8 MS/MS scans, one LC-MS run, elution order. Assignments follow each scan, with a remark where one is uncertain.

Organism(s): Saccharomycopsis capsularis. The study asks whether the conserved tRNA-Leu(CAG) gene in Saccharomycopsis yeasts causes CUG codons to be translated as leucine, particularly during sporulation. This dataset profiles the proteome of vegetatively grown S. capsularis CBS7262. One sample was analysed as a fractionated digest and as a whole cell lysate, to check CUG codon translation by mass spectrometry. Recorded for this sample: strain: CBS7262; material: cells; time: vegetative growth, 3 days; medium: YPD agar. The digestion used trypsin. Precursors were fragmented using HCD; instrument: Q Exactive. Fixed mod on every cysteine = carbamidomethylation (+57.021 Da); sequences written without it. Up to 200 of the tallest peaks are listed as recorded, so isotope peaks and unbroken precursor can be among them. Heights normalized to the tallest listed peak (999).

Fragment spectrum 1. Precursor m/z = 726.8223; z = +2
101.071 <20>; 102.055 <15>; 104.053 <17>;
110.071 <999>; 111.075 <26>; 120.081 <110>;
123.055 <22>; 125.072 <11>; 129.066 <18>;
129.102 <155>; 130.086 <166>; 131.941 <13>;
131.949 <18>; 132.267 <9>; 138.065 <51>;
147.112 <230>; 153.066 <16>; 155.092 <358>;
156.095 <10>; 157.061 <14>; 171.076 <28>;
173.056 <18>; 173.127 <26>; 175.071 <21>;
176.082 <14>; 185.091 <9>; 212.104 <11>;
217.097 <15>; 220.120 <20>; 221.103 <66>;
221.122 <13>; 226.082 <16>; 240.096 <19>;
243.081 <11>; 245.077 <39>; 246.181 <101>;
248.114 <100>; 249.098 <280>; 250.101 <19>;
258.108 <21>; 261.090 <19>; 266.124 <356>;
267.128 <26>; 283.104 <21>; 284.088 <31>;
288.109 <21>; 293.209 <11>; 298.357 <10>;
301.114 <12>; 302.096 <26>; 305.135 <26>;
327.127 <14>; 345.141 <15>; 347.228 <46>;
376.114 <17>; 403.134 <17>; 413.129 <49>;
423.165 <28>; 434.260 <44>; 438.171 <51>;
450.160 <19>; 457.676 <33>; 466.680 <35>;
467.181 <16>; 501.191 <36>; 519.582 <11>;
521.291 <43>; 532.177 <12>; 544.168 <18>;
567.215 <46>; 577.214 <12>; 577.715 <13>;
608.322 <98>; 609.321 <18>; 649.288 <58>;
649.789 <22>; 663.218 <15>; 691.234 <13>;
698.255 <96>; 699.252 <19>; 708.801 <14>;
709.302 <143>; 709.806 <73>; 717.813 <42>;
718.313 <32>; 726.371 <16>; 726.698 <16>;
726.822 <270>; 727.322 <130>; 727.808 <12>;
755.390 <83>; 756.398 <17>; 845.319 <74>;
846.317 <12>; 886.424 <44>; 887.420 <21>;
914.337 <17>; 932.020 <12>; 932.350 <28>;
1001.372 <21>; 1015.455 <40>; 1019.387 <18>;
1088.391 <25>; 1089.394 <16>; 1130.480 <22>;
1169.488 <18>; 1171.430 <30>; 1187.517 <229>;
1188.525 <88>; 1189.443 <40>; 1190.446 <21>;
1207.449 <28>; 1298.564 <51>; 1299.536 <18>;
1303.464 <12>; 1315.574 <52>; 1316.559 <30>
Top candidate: unassigned
Measured neutral mass: 1451.630 Da

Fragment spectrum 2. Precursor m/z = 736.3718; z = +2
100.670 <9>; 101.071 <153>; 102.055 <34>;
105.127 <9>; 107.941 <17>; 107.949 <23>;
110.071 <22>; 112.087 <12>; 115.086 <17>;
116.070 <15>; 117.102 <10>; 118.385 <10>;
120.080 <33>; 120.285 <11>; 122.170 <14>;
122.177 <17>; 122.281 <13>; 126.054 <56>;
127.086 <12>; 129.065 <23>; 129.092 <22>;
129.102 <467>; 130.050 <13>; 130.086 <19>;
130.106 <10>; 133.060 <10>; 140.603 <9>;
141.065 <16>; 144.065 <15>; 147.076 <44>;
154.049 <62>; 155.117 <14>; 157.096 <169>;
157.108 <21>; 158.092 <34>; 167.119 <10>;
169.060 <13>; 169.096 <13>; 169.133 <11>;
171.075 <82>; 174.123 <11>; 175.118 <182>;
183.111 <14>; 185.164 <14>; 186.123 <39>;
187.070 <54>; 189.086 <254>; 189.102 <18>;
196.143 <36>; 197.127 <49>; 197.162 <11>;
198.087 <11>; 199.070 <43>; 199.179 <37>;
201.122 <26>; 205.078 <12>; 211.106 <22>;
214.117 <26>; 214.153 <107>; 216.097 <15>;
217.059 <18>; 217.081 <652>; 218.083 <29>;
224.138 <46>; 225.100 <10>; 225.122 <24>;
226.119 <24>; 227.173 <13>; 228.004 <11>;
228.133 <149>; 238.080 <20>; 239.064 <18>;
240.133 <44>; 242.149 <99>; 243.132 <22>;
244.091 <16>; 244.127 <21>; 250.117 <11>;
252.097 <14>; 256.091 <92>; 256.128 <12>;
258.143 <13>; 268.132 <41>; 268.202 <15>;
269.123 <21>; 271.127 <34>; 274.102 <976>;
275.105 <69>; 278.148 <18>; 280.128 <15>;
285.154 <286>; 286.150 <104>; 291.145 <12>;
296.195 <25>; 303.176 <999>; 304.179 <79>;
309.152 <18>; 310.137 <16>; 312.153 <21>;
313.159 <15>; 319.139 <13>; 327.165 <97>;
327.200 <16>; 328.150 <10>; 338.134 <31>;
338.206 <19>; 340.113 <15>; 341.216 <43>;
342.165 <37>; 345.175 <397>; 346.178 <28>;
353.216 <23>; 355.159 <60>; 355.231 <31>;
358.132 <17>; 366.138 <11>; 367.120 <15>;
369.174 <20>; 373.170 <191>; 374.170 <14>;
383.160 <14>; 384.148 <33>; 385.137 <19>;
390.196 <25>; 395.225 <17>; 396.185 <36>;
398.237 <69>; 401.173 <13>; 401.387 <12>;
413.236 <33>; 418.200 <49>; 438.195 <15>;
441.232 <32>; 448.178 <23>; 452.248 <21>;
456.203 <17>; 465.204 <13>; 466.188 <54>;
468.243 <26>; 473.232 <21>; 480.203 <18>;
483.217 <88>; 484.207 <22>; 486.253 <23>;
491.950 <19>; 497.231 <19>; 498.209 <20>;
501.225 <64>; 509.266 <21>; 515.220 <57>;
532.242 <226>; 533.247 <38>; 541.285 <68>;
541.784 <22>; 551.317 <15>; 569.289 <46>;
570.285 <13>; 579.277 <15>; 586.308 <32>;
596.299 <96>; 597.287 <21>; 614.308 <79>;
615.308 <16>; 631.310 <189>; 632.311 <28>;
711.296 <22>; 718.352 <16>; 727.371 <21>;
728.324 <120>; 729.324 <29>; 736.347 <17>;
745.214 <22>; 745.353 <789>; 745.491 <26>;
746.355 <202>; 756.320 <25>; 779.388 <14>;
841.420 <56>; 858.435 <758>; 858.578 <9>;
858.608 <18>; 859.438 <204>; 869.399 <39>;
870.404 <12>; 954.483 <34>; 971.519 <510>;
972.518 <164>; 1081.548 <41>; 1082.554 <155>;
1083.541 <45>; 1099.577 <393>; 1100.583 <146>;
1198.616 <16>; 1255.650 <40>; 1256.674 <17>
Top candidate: unidentified
Measured neutral mass: 1470.729 Da

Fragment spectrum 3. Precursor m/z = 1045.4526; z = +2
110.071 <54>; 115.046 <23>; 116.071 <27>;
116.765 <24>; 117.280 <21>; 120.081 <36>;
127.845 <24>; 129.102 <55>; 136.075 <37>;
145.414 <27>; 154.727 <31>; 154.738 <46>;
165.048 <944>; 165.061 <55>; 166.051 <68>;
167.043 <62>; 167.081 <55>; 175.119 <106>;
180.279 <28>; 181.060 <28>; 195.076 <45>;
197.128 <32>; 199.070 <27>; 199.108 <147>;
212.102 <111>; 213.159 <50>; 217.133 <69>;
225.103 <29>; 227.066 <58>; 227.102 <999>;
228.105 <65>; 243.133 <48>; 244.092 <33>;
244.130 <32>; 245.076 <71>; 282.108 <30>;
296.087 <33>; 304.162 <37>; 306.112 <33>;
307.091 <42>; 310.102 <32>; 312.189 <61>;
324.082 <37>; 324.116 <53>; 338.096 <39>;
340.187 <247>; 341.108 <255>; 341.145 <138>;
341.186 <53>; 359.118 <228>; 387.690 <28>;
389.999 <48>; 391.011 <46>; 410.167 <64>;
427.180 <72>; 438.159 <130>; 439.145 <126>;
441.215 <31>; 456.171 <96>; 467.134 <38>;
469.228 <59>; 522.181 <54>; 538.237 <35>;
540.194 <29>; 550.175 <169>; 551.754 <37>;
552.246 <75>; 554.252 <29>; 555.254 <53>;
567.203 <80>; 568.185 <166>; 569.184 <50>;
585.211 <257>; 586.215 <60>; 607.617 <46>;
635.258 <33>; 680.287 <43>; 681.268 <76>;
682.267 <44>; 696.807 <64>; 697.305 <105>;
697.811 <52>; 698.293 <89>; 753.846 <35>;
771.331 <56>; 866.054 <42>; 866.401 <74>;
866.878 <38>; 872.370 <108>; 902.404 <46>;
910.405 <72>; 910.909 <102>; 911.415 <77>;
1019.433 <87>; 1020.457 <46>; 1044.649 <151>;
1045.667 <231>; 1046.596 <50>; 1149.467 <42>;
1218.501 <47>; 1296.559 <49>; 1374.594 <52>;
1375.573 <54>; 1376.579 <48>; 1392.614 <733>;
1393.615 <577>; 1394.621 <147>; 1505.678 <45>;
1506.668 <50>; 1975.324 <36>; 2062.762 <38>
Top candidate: EDNPEIPFEFTAENMER and a sodium ion in place of a proton (+21.982 Da), position not fixed by the fragments (confidence 90%)
Protein match: Uncharacterized protein (DASC09_042660, A0AAV5QQE0) | Residues: 52-68 | Measured neutral mass: 2088.891 Da
Peaks accounted for:
imm. F 120.081
y1 175.119
b2-H2O 227.066
b2 245.076
y2 304.162
int(TAE(na)) 324.116
int(PEI) 340.187
b3-H2O 341.108
int(NPE) 341.145
b3 359.118
b4-H2O 438.159
b4-NH3 439.145
b4 456.171
b5-H2O 567.203
b5-NH3 568.185
b5-NH3 isotope 569.184
b5 585.211
b5 isotope 586.215
b6-H2O 680.287
b6-NH3 681.268
b6-NH3 isotope 682.267
y11²⁺ 696.807
y11²⁺ isotope 697.305
y11²⁺ 2nd isotope 697.811
b6 698.293
y14²⁺ 866.401
y7 872.370
y8 1019.433
y11-H2O 1374.594
y11-NH3 1375.573
y11-NH3 isotope 1376.579
y11 1392.614
y11 isotope 1393.615
y11 2nd isotope 1394.621
y12 1505.678
y12 isotope 1506.668

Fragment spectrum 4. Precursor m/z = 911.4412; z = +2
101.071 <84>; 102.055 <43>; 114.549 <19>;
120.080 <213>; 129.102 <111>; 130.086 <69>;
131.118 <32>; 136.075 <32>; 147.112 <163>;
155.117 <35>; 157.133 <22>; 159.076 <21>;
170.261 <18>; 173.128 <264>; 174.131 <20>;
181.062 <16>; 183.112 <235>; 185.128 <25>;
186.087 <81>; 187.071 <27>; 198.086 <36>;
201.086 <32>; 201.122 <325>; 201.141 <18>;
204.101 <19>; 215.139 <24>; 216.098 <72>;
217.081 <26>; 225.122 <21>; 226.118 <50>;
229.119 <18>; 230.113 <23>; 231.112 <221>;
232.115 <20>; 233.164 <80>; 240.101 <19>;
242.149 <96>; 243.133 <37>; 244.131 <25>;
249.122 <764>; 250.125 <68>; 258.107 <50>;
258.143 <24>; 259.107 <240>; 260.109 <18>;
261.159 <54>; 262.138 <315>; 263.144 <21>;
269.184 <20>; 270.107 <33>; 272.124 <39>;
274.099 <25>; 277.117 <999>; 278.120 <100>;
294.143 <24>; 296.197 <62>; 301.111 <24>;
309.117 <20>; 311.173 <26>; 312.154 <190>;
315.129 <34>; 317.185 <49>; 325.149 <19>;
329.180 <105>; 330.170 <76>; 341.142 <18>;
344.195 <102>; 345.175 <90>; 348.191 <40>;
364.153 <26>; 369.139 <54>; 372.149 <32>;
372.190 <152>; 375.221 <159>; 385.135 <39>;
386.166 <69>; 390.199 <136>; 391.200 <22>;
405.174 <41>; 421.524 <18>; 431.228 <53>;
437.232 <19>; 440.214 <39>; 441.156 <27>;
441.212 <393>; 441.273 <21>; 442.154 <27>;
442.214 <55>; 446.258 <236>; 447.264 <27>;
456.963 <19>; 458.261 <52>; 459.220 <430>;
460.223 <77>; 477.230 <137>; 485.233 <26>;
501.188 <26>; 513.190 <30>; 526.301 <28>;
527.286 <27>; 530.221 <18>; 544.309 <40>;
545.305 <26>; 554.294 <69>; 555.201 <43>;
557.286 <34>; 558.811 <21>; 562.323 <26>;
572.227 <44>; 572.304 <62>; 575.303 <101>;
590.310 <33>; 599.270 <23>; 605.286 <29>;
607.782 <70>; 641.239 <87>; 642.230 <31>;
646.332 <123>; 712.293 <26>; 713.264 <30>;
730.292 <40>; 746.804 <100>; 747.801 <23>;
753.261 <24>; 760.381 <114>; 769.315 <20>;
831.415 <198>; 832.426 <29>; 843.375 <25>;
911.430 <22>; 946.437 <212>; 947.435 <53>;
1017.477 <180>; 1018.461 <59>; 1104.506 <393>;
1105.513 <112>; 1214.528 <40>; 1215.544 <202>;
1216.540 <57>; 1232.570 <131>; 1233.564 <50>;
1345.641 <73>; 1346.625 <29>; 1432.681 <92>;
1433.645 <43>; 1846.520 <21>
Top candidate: unassigned
Measured neutral mass: 1820.868 Da

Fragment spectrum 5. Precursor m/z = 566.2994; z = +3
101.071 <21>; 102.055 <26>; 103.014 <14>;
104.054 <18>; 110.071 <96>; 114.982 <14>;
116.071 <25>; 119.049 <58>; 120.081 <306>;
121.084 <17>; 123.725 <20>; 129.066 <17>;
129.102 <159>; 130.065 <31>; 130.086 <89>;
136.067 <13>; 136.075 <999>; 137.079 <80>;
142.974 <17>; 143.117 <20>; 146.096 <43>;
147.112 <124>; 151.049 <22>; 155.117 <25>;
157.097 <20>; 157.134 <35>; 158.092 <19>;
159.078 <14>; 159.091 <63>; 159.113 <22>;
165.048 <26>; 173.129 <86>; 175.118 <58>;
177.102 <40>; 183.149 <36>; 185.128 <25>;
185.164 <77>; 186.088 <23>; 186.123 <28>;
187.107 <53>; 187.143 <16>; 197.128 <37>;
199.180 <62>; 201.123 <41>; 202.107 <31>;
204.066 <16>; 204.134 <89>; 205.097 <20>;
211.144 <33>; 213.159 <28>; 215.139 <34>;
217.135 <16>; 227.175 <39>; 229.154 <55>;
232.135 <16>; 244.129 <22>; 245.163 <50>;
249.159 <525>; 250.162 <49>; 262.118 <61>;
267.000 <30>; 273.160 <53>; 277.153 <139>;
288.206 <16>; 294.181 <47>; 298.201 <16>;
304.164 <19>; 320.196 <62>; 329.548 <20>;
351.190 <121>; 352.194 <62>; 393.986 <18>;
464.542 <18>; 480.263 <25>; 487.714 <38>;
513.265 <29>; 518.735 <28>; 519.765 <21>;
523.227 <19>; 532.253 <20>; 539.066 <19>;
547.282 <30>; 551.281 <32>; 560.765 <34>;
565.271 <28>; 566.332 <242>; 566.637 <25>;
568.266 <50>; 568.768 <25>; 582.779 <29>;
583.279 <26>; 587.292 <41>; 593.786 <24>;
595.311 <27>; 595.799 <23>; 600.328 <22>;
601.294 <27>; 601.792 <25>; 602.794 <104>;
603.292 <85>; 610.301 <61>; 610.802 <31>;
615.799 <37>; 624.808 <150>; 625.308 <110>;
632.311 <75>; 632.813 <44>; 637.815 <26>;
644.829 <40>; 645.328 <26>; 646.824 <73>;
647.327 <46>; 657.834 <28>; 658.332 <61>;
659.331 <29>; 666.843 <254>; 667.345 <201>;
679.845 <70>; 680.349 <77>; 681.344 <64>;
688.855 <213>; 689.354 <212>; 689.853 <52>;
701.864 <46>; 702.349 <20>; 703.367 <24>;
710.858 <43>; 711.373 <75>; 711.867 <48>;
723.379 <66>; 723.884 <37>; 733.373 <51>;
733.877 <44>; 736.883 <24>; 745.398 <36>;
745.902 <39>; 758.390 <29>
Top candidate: no peptide assigned
Measured neutral mass: 1695.876 Da

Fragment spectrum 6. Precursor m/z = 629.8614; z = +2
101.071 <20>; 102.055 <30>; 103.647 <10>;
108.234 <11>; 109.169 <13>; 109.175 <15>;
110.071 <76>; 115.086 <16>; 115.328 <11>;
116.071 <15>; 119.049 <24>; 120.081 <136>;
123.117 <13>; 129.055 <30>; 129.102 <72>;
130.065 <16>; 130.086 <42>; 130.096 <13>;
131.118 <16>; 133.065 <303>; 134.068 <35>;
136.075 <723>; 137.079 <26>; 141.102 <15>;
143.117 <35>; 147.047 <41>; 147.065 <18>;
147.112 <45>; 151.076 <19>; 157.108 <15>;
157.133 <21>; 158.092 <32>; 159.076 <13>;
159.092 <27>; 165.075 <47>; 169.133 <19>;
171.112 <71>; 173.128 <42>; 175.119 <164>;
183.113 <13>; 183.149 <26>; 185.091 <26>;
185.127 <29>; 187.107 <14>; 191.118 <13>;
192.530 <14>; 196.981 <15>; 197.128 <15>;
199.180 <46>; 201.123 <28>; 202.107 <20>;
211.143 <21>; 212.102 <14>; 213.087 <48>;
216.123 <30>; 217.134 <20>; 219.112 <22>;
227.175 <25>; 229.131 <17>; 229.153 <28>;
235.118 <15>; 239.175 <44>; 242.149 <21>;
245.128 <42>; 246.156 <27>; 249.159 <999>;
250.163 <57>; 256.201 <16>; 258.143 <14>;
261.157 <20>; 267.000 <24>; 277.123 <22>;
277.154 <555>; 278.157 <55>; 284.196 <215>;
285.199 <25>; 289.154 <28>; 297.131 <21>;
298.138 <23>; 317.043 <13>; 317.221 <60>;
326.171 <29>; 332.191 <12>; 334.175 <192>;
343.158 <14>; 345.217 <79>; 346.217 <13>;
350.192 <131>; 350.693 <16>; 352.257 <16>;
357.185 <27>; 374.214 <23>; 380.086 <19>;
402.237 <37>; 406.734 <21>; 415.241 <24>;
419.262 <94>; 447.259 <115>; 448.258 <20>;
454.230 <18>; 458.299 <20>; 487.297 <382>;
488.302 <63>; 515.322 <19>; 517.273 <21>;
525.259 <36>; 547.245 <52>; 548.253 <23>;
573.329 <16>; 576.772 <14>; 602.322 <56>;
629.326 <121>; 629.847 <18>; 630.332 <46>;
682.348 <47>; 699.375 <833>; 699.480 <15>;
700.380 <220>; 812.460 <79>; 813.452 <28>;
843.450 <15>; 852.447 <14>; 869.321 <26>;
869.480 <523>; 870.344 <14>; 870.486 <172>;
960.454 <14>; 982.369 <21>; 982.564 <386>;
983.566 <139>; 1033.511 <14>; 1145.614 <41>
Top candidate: unidentified
Measured neutral mass: 1257.708 Da

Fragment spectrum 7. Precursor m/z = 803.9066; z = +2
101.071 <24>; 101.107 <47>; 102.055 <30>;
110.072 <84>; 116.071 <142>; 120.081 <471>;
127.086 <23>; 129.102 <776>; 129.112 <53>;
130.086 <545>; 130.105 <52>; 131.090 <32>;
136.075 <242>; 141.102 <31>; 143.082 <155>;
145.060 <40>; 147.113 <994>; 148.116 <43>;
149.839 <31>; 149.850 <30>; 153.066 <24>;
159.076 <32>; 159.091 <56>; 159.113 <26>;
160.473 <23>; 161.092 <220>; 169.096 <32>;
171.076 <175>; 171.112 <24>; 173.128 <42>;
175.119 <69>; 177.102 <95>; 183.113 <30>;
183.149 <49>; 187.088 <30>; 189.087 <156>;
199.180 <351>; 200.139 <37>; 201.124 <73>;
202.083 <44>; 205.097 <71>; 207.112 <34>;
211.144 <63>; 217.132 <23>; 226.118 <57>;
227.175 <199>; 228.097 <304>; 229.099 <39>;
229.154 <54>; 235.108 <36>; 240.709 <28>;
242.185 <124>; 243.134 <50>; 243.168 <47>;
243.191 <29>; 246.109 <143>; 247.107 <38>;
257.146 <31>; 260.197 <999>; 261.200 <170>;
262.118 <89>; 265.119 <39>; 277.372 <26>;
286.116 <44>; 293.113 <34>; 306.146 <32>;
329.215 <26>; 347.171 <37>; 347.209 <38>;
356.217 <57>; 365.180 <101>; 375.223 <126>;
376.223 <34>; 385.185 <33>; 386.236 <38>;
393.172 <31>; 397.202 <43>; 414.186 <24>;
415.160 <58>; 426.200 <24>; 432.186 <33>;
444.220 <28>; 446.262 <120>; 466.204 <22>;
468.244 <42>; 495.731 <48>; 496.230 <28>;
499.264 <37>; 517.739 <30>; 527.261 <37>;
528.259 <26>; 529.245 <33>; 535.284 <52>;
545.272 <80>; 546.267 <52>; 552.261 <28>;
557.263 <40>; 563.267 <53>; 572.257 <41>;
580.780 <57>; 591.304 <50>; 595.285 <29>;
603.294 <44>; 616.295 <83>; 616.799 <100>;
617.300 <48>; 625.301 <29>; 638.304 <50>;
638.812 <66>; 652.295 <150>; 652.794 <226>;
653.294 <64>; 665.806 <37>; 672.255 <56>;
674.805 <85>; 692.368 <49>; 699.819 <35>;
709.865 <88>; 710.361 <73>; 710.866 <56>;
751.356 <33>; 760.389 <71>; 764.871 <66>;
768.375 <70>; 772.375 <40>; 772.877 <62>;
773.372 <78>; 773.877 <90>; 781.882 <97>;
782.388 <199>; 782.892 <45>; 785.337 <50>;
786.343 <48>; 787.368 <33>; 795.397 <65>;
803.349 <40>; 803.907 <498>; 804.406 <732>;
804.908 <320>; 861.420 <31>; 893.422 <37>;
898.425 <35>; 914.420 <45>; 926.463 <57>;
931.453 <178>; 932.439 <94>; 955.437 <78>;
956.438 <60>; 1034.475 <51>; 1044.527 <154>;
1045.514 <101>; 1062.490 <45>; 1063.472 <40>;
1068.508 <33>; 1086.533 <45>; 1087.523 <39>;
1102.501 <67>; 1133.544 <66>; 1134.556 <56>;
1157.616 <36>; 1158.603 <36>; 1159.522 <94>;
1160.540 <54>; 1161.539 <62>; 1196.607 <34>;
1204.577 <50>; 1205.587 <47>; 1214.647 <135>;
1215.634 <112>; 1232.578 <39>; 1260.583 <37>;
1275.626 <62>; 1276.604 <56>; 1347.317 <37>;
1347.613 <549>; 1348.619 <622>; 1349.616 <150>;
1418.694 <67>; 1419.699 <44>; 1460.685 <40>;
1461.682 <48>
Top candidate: not identified
Measured neutral mass: 1605.799 Da

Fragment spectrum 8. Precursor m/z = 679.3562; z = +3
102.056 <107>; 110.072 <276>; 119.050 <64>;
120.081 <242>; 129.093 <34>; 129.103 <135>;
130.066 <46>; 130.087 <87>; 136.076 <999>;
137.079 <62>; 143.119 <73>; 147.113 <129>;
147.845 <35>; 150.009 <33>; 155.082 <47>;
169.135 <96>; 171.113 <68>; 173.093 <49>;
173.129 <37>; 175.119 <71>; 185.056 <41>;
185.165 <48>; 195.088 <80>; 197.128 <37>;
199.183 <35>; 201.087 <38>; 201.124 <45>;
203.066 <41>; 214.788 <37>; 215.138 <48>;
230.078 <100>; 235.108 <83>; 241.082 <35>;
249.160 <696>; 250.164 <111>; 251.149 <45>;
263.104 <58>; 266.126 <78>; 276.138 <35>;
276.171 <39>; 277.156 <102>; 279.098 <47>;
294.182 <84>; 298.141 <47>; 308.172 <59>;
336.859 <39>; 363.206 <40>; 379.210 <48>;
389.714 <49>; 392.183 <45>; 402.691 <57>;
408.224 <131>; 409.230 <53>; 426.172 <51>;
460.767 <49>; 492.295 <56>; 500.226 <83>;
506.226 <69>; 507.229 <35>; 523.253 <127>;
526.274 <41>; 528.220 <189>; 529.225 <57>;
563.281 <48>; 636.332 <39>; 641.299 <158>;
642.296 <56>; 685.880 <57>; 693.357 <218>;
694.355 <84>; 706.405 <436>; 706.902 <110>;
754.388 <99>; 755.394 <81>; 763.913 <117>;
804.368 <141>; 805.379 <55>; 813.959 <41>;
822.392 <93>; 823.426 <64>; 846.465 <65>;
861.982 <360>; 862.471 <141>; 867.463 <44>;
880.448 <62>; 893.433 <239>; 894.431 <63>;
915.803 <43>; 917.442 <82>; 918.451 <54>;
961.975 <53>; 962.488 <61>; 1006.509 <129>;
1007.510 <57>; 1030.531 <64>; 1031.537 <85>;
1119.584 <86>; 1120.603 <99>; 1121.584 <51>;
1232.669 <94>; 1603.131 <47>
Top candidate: IYDFAGHPLVVEGIDNFK as its M+2 isotope (confidence 99%)
Monoisotopic mass: 2033.0258 Da | Protein match: Eukaryotic translation initiation factor 3 subunit B (PRT1, A0AAV5QE10) | Residues: 619-636 | Measured neutral mass: 2035.047 Da (M+2 peak)
Peaks accounted for:
imm. E 102.056
imm. H 110.072
imm. F 120.081
y1-H2O 129.103
y1-NH3 130.087
imm. Y 136.076
imm. Y isotope 137.079
y1 147.113
a2 249.160
a2 isotope 250.164
int(AGH) 266.126
y2-H2O 276.171
b2 277.156
y2 294.182
b3 392.183
b7²⁺ 402.691
y3 408.224
y3 isotope 409.230
y4-NH3 506.226
y4-NH3 isotope 507.229
y4 523.253
y5 636.332
y6 693.357
y6 isotope 694.355
b7 804.368
y7 822.392